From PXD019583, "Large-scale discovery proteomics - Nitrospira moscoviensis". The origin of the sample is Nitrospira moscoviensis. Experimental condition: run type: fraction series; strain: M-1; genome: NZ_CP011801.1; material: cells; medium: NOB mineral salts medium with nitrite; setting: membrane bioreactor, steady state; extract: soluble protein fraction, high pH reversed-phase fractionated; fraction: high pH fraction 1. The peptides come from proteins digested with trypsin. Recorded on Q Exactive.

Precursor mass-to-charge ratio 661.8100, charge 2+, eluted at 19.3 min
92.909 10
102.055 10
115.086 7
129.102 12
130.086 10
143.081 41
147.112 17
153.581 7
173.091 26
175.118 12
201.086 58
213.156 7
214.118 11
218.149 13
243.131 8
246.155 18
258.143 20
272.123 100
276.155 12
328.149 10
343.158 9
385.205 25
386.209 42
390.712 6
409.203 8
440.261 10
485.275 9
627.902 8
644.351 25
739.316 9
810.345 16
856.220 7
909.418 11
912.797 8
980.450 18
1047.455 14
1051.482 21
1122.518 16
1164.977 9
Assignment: AEAAAVAATGPDEK plus a sodium ion in place of a proton (+21.982 Da), site not determined
ID confidence: 90%
Could also be: -
Protein's organism: Nitrospira moscoviensis
Precursor neutral mass: 1321.605 Da
Ions assigned: 272.123 = b3, 201.086 = b2, 143.081 = internal-AA, 173.091 = a2, 1051.482 = y11, 258.143 = y2-H2O, 980.450 = y10, 147.112 = y1, 1122.518 = y12, 810.345 = y8, 1047.455 = b12, 276.155 = y2, 129.102 = y1-H2O, 909.418 = y9, 214.118 = internal-AAA, 130.086 = y1-NH3, 102.055 = imm E, 343.158 = b4, 739.316 = y7, 115.086 = internal-AA-CO